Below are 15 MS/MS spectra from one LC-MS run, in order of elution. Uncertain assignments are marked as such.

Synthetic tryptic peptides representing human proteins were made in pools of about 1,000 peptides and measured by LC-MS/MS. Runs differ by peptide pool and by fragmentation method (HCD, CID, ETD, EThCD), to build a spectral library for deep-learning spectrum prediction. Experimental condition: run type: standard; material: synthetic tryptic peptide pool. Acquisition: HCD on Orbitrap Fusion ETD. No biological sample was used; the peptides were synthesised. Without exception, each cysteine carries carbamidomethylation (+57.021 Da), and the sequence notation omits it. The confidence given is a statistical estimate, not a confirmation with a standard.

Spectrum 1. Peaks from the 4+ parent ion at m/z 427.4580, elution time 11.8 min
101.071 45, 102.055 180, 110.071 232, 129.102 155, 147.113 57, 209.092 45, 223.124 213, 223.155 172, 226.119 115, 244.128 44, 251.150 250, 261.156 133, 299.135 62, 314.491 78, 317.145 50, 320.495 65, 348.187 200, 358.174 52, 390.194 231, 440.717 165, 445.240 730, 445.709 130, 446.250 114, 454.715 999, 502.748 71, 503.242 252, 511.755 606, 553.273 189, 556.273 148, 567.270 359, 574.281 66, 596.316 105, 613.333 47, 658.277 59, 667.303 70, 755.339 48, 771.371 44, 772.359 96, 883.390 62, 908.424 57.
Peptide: HLEQRDEPQEPSNK, confident, 99%
Peak annotations: imm(Q) at 101.071, imm(E) at 102.055, imm(H) at 110.071, y1-H2O+ at 129.102, y1+ at 147.113, y4++ at 223.124, a2+ at 223.155, PQ internal at 226.119, y2-NH3+ at 244.128, b2+ at 251.150, y2+ at 261.156, PSN internal at 299.135, y3+ at 348.187, b6++ at 390.194, y4+ at 445.240, b7-H2O++ at 445.709, y4+ isotope at 446.250, b7++ at 454.715, b8++ at 503.242, y5-H2O+ at 556.273, b9++ at 567.270, y5+ at 574.281, b7+ at 908.424

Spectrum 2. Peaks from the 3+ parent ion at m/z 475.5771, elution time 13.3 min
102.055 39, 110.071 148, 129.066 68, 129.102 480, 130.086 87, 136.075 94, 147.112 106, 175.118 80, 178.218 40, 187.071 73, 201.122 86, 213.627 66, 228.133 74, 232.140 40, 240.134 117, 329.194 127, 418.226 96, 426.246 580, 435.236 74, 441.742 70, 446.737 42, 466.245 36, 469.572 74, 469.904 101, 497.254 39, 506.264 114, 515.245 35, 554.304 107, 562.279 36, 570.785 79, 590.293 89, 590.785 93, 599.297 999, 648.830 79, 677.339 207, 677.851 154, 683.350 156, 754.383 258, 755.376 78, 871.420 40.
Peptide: AGVGEEKAEQPPGR, confident, 99%
Peak annotations: imm(E) at 102.055, b2+ at 129.066, y1+ at 175.118, GE internal at 187.071, y4++ at 213.627, b3+ at 228.133, y2+ at 232.140, y3+ at 329.194, y4+ at 426.246, y8++ at 441.742, parent-H2O+++ at 469.572, parent-NH3+++ at 469.904, y9-H2O++ at 497.254, y9++ at 506.264, y5+ at 554.304, y10++ at 570.785, y11-H2O++ at 590.293, y11-NH3++ at 590.785, y11++ at 599.297, y12++ at 648.830, y13++ at 677.339, y13++ isotope at 677.851, y6+ at 683.350, y7+ at 754.383, y7+ isotope at 755.376, b9+ at 871.420

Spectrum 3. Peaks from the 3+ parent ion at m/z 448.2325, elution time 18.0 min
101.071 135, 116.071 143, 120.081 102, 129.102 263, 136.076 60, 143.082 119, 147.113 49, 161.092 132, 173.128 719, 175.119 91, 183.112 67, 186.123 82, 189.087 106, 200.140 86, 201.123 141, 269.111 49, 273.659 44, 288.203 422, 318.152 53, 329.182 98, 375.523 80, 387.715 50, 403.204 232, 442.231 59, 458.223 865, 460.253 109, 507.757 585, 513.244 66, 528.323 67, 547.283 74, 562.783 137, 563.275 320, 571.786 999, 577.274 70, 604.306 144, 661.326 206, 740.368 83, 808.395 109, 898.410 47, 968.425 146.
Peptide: SLQVPRSGDGGGGR, probable, 90%
Peak annotations: imm(Q) at 101.071, a2+ at 173.128, y1+ at 175.119, b2-H2O+ at 183.112, b2+ at 201.123, b3+ at 329.182, y5+ at 403.204, parent-H2O+++ at 442.231, y10++ at 458.223, y11++ at 507.757, PRSGD internal at 513.244, y12-H2O++ at 562.783, y12-NH3++ at 563.275, y12++ at 571.786, y10-NH3+ at 898.410

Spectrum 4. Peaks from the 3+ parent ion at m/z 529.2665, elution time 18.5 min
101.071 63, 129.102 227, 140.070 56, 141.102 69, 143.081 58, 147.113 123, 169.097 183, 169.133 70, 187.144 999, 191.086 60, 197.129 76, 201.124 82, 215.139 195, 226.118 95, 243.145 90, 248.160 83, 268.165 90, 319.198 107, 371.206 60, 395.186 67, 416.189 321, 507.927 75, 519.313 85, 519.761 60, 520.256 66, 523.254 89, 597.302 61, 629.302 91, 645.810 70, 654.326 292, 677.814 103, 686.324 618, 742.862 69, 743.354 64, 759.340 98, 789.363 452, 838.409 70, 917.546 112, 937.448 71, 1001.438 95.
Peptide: TLNKQGM(ox)MM(ox)SIATK, possible, 45% or TLNKQGM(ox)M(ox)MSIATK, unlikely, 25% or TLNKQGMM(ox)M(ox)SIATK, unlikely, 20%
Peak annotations under the best match: imm(Q) at 101.071, y1-H2O+ at 129.102, y1+ at 147.113, a2+ at 187.144, b2-H2O+ at 197.129, SI internal at 201.124, b2+ at 215.139, NK internal at 243.145, y2+ at 248.160, y3+ at 319.198, NKQ internal at 371.206, parent-CH4SO+++ at 507.927, y5+ at 519.313, parent-H2O+++ at 523.254, y11-CH4SO++ at 597.302, y11++ at 629.302, y12-CH4SO++ at 654.326, y12-NH3++ at 677.814, y12++ at 686.324, y13++ at 742.862, y13++ isotope at 743.354, y9-CH4SO+ at 937.448, y9+ at 1001.438

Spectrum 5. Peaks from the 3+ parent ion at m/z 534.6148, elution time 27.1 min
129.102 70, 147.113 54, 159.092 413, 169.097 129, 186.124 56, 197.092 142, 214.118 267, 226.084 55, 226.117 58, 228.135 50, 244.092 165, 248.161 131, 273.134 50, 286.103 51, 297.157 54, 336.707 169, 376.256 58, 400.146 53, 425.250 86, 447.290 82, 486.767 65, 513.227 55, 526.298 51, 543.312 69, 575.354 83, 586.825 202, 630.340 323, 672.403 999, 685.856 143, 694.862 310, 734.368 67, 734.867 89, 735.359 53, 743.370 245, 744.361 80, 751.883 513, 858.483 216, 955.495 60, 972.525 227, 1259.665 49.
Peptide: VNESSLNWPQAKTK, confident, 99%
Peak annotations: y1-H2O+ at 129.102, y1+ at 147.113, imm(W) at 159.092, a2+ at 186.124, b2-NH3+ at 197.092, b2+ at 214.118, NE-H2O internal at 226.084, PQ internal at 226.117, LN internal at 228.135, NE internal at 244.092, y2+ at 248.161, PQA internal at 297.157, y6++ at 336.707, y3+ at 376.256, PQAK internal at 425.250, y4+ at 447.290, y8++ at 486.767, PQAKT internal at 526.298, y9++ at 543.312, y5+ at 575.354, y10++ at 586.825, y11++ at 630.340, y6+ at 672.403, y12-H2O++ at 685.856, y12++ at 694.862, y13-NH3++ at 743.370, y13++ at 751.883, y7+ at 858.483, y8-NH3+ at 955.495, y8+ at 972.525, y11+ at 1259.665

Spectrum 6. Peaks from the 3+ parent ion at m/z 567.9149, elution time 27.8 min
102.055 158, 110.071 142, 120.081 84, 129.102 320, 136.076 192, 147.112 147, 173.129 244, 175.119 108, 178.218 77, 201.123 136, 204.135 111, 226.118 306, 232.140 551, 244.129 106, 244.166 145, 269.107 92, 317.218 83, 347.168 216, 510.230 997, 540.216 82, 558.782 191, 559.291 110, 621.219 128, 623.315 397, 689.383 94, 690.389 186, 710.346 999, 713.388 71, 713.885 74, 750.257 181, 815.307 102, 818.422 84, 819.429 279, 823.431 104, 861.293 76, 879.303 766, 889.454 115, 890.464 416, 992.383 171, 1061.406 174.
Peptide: KDDM(ox)DEEISIYDGR, confident, 99%
Peak annotations: imm(E) at 102.055, imm(Y) at 136.076, IS-CO internal at 173.129, y1+ at 175.119, IS internal at 201.123, b2-H2O+ at 226.118, y2+ at 232.140, b2+ at 244.129, y3+ at 347.168, y4+ at 510.230, b9++ at 540.216, b5+ at 621.219, y5+ at 623.315, y6+ at 710.346, b6+ at 750.257, b7-CH4SO+ at 815.307, y7+ at 823.431, b7-H2O+ at 861.293, b7+ at 879.303, b8+ at 992.383, b9-H2O+ at 1061.406

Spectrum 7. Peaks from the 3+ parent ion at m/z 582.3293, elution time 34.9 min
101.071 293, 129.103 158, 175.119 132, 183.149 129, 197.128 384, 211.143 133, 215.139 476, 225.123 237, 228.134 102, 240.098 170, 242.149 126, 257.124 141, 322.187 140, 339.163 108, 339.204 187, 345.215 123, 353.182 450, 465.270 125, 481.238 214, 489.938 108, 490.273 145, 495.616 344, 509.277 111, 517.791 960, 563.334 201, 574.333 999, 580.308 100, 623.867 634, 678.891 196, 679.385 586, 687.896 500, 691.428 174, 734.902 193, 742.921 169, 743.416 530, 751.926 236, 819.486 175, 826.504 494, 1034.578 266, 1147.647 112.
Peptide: ELQQVISQQKQIFR, confident, 99%
Peak annotations: imm(Q) at 101.071, y1+ at 175.119, a2+ at 215.139, b2-H2O+ at 225.123, QV internal at 228.134, LQ internal at 242.149, QQ internal at 257.124, y2+ at 322.187, b3-H2O+ at 353.182, b4-H2O+ at 481.238, y8-NH3++ at 509.277, y8++ at 517.791, y4+ at 563.334, y9++ at 574.333, b5-H2O+ at 580.308, y10++ at 623.867, y11-H2O++ at 678.891, y11-NH3++ at 679.385, y11++ at 687.896, y5+ at 691.428, y12-H2O++ at 742.921, y12-NH3++ at 743.416, y12++ at 751.926, y6+ at 819.486, y8+ at 1034.578, y9+ at 1147.647

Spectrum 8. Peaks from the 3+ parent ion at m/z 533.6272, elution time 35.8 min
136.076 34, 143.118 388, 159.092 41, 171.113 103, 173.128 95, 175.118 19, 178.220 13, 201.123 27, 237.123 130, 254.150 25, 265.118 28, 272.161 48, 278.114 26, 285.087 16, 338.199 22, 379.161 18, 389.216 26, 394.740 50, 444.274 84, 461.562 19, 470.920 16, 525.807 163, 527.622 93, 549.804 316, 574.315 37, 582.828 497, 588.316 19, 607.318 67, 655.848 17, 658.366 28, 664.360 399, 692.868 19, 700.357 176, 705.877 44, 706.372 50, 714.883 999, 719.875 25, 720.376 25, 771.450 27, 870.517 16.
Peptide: GITYNYVISSRLGR, confident, 99%
Peak annotations: imm(Y) at 136.076, a2+ at 143.118, b2+ at 171.113, IS-CO internal at 173.128, y1+ at 175.118, IS internal at 201.123, TY-CO internal at 237.123, b3-H2O+ at 254.150, TY internal at 265.118, b3+ at 272.161, YN internal at 278.114, y6++ at 338.199, TYN internal at 379.161, y7++ at 394.740, y8++ at 444.274, y9++ at 525.807, parent-H2O+++ at 527.622, y10-NH3++ at 574.315, y10++ at 582.828, y11-NH3++ at 655.848, y6-NH3+ at 658.366, y11++ at 664.360, y12-H2O++ at 705.877, y12-NH3++ at 706.372, y12++ at 714.883, y8-NH3+ at 870.517

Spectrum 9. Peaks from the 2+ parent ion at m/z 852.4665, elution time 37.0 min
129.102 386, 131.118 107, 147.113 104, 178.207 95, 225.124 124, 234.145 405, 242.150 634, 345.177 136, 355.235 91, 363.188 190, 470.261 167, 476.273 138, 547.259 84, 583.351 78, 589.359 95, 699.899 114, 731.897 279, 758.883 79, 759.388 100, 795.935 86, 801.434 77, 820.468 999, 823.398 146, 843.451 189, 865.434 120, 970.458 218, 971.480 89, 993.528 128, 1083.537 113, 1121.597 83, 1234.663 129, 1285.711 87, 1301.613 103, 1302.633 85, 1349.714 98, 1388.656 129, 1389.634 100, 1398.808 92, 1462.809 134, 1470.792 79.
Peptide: LQLDLQKM(ox)ELLESK, confident, 99%
Peak annotations: y1-H2O+ at 129.102, y1+ at 147.113, b2-NH3+ at 225.124, y2+ at 234.145, b2+ at 242.150, y3-H2O+ at 345.177, b3+ at 355.235, y3+ at 363.188, b4+ at 470.261, y4+ at 476.273, b5+ at 583.351, y5+ at 589.359, y12-CH4SO++ at 699.899, y12++ at 731.897, y13++ at 795.935, y7-CH4SO+ at 801.434, parent-CH4SO++ at 820.468, parent-H2O++ at 843.451, y7+ at 865.434, y8+ at 993.528, y9+ at 1121.597, y10+ at 1234.663, y11-CH4SO+ at 1285.711, y11+ at 1349.714, y12+ at 1462.809, b12+ at 1470.792
Another precursor seems to contribute: GEKSSMLFYINEER [z=2] - y6+ at 823.398, y7+ at 970.458, y8+ at 1083.537, y10+ at 1301.613, y11+ at 1388.656

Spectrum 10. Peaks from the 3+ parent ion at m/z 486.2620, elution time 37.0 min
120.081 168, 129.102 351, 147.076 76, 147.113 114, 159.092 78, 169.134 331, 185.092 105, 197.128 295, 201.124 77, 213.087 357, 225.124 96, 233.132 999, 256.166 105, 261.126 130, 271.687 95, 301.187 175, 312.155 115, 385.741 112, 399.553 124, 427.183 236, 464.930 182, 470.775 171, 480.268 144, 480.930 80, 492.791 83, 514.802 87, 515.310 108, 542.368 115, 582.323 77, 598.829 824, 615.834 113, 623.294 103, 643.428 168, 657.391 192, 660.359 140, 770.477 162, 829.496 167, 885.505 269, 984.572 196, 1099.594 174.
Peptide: unassigned

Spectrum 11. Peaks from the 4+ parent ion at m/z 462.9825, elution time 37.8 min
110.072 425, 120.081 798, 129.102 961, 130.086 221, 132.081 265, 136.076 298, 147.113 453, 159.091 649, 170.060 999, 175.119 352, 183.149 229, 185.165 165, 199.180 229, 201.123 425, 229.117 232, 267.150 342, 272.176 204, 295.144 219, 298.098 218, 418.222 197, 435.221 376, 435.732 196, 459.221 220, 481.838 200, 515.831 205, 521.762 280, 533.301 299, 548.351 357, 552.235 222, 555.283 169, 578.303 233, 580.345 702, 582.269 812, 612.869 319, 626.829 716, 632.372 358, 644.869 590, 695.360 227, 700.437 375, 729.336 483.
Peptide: WLCHPLGQKFFMER, confident, 99%
Peak annotations: imm(H) at 110.072, imm(F) at 120.081, imm(W) at 159.091, y1+ at 175.119, a2+ at 272.176, y10+++ at 418.222, y8++ at 521.762, y9++ at 578.303, y4+ at 582.269, y10++ at 626.829, y11++ at 695.360, y5+ at 729.336

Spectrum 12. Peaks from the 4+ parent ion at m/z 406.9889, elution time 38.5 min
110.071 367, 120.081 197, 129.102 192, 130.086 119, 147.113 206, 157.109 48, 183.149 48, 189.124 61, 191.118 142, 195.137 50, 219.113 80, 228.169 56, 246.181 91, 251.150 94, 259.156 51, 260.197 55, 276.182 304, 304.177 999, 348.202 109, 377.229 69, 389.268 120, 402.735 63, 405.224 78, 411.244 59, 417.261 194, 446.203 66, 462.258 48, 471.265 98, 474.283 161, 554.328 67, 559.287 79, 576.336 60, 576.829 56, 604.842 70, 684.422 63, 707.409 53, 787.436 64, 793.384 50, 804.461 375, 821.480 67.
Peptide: RFLGPLHPSFNLVK, confident, 99%
Peak annotations: imm(H) at 110.071, imm(F) at 120.081, y1-H2O+ at 129.102, y1-NH3+ at 130.086, y1+ at 147.113, y2-H2O+ at 228.169, y2+ at 246.181, LH internal at 251.150, a2+ at 276.182, b2+ at 304.177, PLH internal at 348.202, a3+ at 389.268, y7++ at 402.735, GPLH internal at 405.224, b7++ at 411.244, b3+ at 417.261, PSFN internal at 446.203, y8-H2O++ at 462.258, y8++ at 471.265, b4+ at 474.283, PSFNL internal at 559.287, y10++ at 576.336, y10++ isotope at 576.829, y11++ at 604.842, b6+ at 684.422, y6+ at 707.409, y7-NH3+ at 787.436, y7+ at 804.461, b7+ at 821.480

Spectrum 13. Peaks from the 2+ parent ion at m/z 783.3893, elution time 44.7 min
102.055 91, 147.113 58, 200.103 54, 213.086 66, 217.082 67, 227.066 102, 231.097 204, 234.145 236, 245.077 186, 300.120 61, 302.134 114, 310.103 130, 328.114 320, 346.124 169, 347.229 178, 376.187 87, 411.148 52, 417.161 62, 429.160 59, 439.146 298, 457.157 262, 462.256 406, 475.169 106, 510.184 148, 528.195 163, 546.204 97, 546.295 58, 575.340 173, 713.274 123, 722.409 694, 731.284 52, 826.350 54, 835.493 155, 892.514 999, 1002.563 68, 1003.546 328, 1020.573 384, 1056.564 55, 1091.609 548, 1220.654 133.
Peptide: EDTEAQGIFIDLSK, confident, 99%
Peak annotations: a1+ at 102.055, y1+ at 147.113, AQ internal at 200.103, TE-H2O internal at 213.086, a2+ at 217.082, b2-H2O+ at 227.066, TE internal at 231.097, y2+ at 234.145, b2+ at 245.077, TEA internal at 302.134, b3-H2O+ at 328.114, b3+ at 346.124, y3+ at 347.229, FID internal at 376.187, DTEA internal at 417.161, b4-H2O+ at 457.157, y4+ at 462.256, b4+ at 475.169, b5-H2O+ at 528.195, b5+ at 546.204, y5+ at 575.340, b7-H2O+ at 713.274, y6+ at 722.409, b7+ at 731.284, b8-H2O+ at 826.350, y7+ at 835.493, y8+ at 892.514, y9-H2O+ at 1002.563, y9-NH3+ at 1003.546, y9+ at 1020.573, y10+ at 1091.609, y11+ at 1220.654

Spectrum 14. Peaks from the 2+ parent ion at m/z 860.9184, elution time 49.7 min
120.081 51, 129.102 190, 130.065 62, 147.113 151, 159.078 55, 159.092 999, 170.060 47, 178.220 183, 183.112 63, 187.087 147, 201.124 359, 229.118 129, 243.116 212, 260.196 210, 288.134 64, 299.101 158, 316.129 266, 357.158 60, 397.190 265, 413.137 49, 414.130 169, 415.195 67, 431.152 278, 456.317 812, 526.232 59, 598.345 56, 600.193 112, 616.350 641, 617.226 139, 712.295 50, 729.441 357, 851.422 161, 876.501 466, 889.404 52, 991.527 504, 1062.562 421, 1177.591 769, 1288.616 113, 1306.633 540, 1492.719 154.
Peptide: EVWEDADFICPVLK, confident, 99%
Peak annotations: imm(F) at 120.081, y1-H2O+ at 129.102, y1+ at 147.113, imm(W) at 159.092, a2+ at 201.124, b2+ at 229.118, y2+ at 260.196, WE-CO internal at 288.134, WE internal at 316.129, CPV internal at 357.158, b3-H2O+ at 397.190, b3+ at 415.195, WED internal at 431.152, y4+ at 456.317, b4-H2O+ at 526.232, y5+ at 616.350, b6-H2O+ at 712.295, y7+ at 876.501, y8+ at 991.527, y9+ at 1062.562, y10+ at 1177.591, y11-H2O+ at 1288.616, y11+ at 1306.633, y12+ at 1492.719

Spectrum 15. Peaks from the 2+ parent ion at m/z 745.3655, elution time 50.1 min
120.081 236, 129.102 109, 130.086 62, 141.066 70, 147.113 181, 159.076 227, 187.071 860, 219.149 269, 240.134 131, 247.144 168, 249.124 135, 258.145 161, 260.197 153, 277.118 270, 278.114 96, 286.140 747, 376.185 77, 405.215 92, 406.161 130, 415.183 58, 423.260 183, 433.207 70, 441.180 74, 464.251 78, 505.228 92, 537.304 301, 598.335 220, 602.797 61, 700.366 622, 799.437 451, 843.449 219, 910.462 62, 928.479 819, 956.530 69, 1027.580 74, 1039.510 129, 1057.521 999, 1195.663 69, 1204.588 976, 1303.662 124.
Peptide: no peptide assigned